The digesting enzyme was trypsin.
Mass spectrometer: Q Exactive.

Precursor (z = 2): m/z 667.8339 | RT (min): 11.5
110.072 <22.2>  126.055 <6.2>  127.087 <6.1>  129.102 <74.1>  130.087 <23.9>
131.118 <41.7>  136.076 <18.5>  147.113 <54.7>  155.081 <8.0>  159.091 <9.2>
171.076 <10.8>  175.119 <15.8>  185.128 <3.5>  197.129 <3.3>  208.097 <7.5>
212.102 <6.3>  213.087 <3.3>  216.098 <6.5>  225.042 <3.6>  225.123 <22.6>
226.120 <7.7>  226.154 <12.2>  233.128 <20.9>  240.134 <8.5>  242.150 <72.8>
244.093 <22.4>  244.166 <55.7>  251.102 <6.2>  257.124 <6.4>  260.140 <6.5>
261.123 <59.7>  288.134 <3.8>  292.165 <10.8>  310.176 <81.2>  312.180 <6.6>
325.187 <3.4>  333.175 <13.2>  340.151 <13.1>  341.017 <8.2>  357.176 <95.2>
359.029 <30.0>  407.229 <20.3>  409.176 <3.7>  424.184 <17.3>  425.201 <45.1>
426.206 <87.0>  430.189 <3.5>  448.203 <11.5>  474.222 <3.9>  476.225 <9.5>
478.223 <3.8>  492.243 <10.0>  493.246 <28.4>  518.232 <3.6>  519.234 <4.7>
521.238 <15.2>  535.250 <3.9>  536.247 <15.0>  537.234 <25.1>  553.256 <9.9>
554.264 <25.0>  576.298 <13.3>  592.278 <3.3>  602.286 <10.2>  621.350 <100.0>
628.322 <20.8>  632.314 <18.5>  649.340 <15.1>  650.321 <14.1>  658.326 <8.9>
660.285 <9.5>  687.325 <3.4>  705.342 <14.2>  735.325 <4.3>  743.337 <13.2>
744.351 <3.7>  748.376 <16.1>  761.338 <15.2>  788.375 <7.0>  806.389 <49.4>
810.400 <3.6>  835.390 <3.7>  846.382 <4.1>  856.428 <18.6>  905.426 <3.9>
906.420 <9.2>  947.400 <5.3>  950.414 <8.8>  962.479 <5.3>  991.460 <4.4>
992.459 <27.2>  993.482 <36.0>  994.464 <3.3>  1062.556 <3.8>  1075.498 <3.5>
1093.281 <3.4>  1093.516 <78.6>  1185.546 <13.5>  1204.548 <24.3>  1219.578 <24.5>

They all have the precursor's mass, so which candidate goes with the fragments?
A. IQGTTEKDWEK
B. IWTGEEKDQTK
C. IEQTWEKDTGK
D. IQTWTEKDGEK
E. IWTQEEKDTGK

Select D (IQTWTEKDGEK). How many b and y ions match? 3 for A, 3 for B, 2 for C, 9 for D and 3 for E.

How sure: firm, 99%
Peak labels: y9+ at 1093.516; y1-H2O+ at 129.102; b2+ at 242.150; y1+ at 147.113; y7+ at 806.389; y8+ at 992.459; y10-NH3+ at 1204.548; y1-NH3+ at 130.087; b2-NH3+ at 225.123; y6+ at 705.342; y5+ at 576.298; y3+ at 333.175; y4+ at 448.203; y10-H2O++ at 602.286; W immonium at 159.091; y7-H2O+ at 788.375; int(TEKD) at 474.222; y4-H2O+ at 430.189; y9-H2O+ at 1075.498; y6-H2O+ at 687.325; b3-H2O+ at 325.187